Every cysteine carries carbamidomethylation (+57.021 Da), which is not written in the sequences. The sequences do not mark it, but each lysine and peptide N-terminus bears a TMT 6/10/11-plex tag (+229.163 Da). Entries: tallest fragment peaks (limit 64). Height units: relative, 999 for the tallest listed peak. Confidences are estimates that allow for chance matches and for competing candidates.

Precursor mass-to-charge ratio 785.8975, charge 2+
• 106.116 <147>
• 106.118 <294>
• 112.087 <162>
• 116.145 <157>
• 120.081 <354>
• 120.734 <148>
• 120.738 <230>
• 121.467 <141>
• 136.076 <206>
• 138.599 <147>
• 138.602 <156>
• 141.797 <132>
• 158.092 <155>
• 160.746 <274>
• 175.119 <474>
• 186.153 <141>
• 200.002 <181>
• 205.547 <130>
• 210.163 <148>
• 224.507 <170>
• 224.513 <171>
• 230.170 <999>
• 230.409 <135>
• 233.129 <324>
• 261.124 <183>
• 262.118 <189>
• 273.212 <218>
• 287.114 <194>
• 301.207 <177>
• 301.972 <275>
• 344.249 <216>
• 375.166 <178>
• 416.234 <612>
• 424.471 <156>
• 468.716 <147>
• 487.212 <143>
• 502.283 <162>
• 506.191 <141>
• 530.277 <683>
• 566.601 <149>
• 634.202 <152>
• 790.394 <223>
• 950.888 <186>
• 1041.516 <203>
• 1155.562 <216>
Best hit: ADNPYFNTMIR (0.99)
Elemental formula: C67[13C]4H108N17[15N]O20S | Precursor mass error: -0.5 ppm | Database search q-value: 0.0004 | Residues whose order the peaks leave open: P4-Y5, F6-I10
Annotated peaks: 112.087 immonium R-NH3, 120.081 immonium F, 136.076 immonium Y, 158.092 y1-NH3, 175.119 y1, 230.170 cleaved tag, 273.212 a1, 301.207 b1, 375.166 int NPY, 416.234 b2, 502.283 a3, 530.277 b3, 790.394 b5, 1041.516 y8, 1155.562 y9

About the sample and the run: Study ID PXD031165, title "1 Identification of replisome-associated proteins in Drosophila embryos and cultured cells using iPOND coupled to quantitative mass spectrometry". Sample species: Drosophila melanogaster. Sample details: material: whole embryos; time: 3-5 h after egg laying (post-MZT); extract: iPOND streptavidin pull-down of EdU-labelled nascent chromatin; multiplexed conditions: EdU pulse and thymidine chase replicates. Protease for the digest: trypsin. Tandem mass spectra were obtained by HCD.